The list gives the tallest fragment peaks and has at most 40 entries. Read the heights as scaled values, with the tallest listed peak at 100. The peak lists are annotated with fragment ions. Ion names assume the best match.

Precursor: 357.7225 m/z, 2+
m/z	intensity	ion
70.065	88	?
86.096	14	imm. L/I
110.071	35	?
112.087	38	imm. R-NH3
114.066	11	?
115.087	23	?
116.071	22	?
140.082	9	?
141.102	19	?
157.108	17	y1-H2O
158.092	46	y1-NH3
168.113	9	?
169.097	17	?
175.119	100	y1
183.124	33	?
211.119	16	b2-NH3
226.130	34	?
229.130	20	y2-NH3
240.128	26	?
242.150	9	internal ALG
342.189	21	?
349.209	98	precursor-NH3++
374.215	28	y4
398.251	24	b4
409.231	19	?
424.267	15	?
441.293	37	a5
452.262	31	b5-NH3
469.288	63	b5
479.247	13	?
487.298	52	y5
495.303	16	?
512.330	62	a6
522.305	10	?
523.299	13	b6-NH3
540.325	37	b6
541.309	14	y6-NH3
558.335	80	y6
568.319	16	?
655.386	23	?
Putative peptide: RALGAAR (confidence 90%)
Modifications: none | Chemical formula: C29H55N13O8 | Calculated mass: 713.4297 Da | Mass error: +1.1 ppm | Cleavages seen: 6 of 6 | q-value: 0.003 | Measured neutral mass: 713.430 Da | Order not fixed by the main ion series: none

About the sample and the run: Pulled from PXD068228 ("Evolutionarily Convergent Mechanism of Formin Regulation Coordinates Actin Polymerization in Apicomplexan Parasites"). Sampled organism(s): Toxoplasma gondii ME49. The sample: strain: ME49; extract: in-gel tryptic digest. Enzymatic digestion was performed using trypsin. The instrument used was Orbitrap Eclipse.